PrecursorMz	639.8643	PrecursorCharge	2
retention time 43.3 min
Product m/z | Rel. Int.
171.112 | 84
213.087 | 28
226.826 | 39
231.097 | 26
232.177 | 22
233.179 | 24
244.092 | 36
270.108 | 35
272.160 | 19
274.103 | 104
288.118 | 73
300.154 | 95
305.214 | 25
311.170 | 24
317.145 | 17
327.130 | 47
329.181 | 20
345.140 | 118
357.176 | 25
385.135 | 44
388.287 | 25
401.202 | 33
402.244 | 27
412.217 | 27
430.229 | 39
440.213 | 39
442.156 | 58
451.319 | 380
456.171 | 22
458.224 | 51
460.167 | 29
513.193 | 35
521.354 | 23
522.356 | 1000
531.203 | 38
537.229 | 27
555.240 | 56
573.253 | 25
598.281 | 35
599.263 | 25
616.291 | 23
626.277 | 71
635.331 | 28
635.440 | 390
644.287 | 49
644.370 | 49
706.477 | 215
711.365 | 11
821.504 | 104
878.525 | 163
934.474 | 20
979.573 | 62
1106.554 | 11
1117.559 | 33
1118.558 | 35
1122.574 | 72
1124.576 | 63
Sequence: LGETGDAIAK(tmtpro), confident
Modifications: a TMTpro tag on K10; Formula: C49[13C]7H96N12[15N]2O19; Calculated mass: 1277.7152 Da; Precursor neutral mass: 1277.714 Da
Labelled peaks: y1 at 451.319; y2 at 522.356; y3 at 635.440; y4 at 706.477; y5 at 821.504; y6 at 878.525; y7 at 979.573; b2 at 171.112; b3 at 300.154; b4 at 401.202; b5 at 458.224; b6 at 573.253; b7 at 644.287; b5-H2O at 440.213; b6-H2O at 555.240; b7-H2O at 626.277; a3 at 272.160; a5 at 430.229; a7 at 616.291; int. ET-H2O at 213.087; int. ET at 231.097; int. GDA at 244.092; int. GET-H2O at 270.108; int. TGD at 274.103; int. GET at 288.118; int. GETG at 345.140; int. GDAI at 357.176; intact tag at 305.214

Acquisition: Protein digestion was performed with trypsin. Note that the instrument was Orbitrap Fusion Lumos.